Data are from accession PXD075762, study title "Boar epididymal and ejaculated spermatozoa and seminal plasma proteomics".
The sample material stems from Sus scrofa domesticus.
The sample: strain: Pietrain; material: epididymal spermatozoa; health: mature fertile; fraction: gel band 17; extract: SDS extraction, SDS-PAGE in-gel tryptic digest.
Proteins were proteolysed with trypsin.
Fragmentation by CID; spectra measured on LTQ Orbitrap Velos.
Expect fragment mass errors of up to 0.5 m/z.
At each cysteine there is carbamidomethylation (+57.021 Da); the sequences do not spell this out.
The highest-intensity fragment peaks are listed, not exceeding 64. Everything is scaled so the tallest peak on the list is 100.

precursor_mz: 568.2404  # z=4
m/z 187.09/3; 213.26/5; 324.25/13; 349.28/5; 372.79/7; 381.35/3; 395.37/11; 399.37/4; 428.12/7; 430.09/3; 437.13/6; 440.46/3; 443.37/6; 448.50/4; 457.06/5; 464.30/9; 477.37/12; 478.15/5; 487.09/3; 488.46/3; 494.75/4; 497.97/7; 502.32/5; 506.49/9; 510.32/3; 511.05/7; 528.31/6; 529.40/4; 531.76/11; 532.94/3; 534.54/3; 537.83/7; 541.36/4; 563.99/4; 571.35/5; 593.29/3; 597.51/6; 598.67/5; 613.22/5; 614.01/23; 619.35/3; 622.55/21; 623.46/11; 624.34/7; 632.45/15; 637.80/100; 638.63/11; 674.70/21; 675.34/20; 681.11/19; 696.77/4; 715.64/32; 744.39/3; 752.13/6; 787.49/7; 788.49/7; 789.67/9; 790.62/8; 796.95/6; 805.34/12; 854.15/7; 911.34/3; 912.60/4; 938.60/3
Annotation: {"y11+++": 477.37, "y12+++": 531.76, "y10++": 622.55, "y15+++": 637.80, "y11++": 715.64, "y6+": 744.39, "y12++": 796.95}
Candidate sequences:
#1 ETEGM(ox)NYWQGWKNHCEGK (prob. 98%)
PTMs: oxidation on M5
Formula: C97H136N28O32S2
Mass error: +0.4 ppm
Backbone bonds with an ion: 5 of 17
Observed mass: 2268.932 Da
Residues the ladder does not order: E1-E3, G4-N6, Q9-K12, N13-K18